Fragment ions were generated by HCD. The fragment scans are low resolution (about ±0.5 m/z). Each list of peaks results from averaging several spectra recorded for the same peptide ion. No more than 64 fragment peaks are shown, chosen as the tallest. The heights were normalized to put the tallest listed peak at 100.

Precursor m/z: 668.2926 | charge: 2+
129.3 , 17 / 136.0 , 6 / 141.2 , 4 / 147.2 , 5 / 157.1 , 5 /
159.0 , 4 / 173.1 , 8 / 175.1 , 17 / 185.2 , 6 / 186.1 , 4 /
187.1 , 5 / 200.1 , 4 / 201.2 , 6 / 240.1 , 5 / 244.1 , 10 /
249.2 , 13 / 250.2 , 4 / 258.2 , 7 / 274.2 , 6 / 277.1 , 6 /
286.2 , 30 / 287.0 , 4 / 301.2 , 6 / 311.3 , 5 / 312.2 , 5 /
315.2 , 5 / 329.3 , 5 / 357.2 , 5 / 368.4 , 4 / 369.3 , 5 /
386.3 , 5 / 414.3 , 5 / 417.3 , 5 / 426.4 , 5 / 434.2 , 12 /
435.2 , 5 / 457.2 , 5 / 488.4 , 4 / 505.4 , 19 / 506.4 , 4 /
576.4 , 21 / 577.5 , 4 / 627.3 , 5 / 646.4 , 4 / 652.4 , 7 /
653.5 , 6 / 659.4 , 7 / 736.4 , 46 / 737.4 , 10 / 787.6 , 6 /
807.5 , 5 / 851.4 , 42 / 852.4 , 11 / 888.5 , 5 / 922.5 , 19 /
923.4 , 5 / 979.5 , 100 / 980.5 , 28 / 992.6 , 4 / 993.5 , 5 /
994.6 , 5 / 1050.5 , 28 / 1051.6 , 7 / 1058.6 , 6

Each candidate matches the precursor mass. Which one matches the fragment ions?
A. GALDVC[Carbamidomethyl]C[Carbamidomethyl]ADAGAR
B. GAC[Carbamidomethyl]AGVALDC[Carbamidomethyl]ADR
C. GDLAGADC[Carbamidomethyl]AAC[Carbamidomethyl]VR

GDLAGADC[Carbamidomethyl]AAC[Carbamidomethyl]VR, labeled C.

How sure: 99%
Peaks accounted for:
y1 +R: 175.1
y2 +V: 274.2
y3 +C[Carbamidomethyl]: 434.2
y4 +A: 505.4
y5 +A: 576.4
y6 +C[Carbamidomethyl]: 736.4
y7 +D: 851.4
y8 +A: 922.5
y9 +G: 979.5
y10 +A: 1050.5
b2 +GD: 173.1
b3 +L: 286.2
b4 +A: 357.2
b5 +G: 414.3
y1-18: 157.1
a3: 258.2
a4: 329.3
a5: 386.3
p-18^2+: 659.4
y3 isotope: 435.2
y4 isotope: 506.4
y5 isotope: 577.5
y6 isotope: 737.4
y7 isotope: 852.4
y8 isotope: 923.4
y9 isotope: 980.5
y10 isotope: 1051.6